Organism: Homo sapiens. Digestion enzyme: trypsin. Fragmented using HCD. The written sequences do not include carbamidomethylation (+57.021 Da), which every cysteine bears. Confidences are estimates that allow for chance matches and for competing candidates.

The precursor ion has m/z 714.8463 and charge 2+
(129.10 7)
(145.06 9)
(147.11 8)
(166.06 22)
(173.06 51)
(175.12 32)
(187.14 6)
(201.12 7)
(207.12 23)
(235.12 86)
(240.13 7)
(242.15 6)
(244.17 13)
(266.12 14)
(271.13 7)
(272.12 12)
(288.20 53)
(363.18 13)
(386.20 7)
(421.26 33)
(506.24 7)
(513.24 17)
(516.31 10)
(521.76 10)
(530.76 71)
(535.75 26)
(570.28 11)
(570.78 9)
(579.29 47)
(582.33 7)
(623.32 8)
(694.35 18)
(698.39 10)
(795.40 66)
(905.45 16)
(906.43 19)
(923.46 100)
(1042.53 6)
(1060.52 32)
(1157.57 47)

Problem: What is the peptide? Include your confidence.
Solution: [Carbamyl]-EVPHQTASDFVR [0.99]

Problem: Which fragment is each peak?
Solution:
  923.46 y8
  235.12 internal PH
  530.76 y9++
  795.40 y7
  173.06 b1
  579.29 y10++
  1157.57 y10
  421.26 y3
  175.12 y1
  1060.52 y9
  207.12 internal PH-CO
  906.43 y8-NH3
  694.35 y6
  905.45 y8-H2O
  266.12 internal HQ
  363.18 internal PHQ
  272.12 b2
  570.28 y10-H2O++
  521.76 y9-H2O++
  145.06 a1
  570.78 y10-NH3++
  623.32 y5
  506.24 b4

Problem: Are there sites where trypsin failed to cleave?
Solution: Missed cleavages: none.

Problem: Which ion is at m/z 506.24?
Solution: You are looking at b4 at m/z 506.24, which corresponds to the first 4 residues (EVPH), charge 1+.

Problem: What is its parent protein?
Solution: Inactive tyrosine-protein kinase PRAG1 (PRAG1, Q86YV5), residues 1094 to 1105.

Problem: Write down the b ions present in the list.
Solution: b1, b2 and b4.